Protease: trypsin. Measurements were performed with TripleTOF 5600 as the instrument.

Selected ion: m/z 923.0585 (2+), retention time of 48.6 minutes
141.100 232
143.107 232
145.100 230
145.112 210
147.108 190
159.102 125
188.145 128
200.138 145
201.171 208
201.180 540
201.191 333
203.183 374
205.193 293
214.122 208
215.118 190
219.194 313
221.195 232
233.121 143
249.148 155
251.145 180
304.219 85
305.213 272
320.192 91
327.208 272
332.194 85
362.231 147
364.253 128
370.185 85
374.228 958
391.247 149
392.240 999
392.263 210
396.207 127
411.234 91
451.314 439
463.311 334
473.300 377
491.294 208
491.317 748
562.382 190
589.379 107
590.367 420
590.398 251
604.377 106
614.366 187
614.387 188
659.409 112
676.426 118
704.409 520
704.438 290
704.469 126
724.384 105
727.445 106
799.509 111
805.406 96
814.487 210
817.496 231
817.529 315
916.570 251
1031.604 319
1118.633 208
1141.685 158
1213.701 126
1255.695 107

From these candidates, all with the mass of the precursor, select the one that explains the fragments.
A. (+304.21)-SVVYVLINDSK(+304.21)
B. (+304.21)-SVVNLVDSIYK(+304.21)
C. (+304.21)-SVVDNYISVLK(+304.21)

Candidate B. How many b and y ions match? 5 for A, 13 for B and 5 for C.

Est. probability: 0.99
Identified fragments:
- 305.213: whole tag
- 364.253: a1
- 392.240: b1
- 451.314: y1
- 463.311: a2
- 473.300: b2-H2O
- 491.317: b2
- 562.382: a3
- 614.387: y2
- 676.426: a4
- 704.438: b4
- 727.445: y10++
- 799.509: b5-H2O
- 814.487: y4
- 817.496: b5
- 916.570: b6
- 1031.604: b7
- 1118.633: b8
- 1141.685: y7
- 1213.701: b9-H2O
- 1255.695: y8